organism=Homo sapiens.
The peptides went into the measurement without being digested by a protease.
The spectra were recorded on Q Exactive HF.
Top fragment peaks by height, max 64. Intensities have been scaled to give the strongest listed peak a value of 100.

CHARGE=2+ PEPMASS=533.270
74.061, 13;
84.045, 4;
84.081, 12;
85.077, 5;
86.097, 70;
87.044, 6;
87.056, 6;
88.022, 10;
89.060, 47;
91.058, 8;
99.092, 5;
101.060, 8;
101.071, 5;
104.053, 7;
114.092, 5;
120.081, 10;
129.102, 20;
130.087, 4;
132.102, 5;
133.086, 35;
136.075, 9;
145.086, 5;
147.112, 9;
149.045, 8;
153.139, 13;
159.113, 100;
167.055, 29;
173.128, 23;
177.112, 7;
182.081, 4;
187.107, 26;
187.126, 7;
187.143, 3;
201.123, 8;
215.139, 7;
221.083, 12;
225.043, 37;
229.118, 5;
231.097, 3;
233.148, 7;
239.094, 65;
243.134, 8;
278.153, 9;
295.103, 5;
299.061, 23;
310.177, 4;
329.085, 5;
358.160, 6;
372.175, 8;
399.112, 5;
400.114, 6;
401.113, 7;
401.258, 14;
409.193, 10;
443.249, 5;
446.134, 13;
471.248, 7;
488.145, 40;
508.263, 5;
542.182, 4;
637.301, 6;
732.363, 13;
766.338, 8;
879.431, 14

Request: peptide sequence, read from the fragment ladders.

The precursor appears at m/z 533.270 with charge 2+; its neutral mass is 1064.525 Da.

From a start of water plus a proton (19.018), the y ions read from the C-terminal end:
y1 147.112: +128.094 = K
y2 278.153: +131.041 = M
y3 409.193: +131.040 = M
y4 508.263: +99.070 = V
y5 637.301: +129.038 = E
y6 766.338: +129.037 = E
y7 879.431: +113.093 = L/I
Gap from the last y ion to MH+: 186.10 = a gap, perhaps S + V

Partial sequence: <186.10>LEEVMMK. L is written for L/I.

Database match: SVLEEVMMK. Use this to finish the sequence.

186.10: SV, 186.100 by calculation
Whole peptide: calculated 1064.525 Da, measured 1064.525.

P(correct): 0.99
Fragment matches:
84.045: immonium E-H2O
84.081: immonium K-NH3
86.097: immonium L/I
104.053: immonium M
129.102: y(1)-H2O
130.087: y(1)-NH3
147.112: y(1)
159.113: a(2)
187.107: b(2)
278.153: y(2)
358.160: int. EEV
372.175: int. LEE
409.193: y(3)
471.248: int. VLEE
508.263: y(4)
637.301: y(5)
766.338: y(6)
879.431: y(7)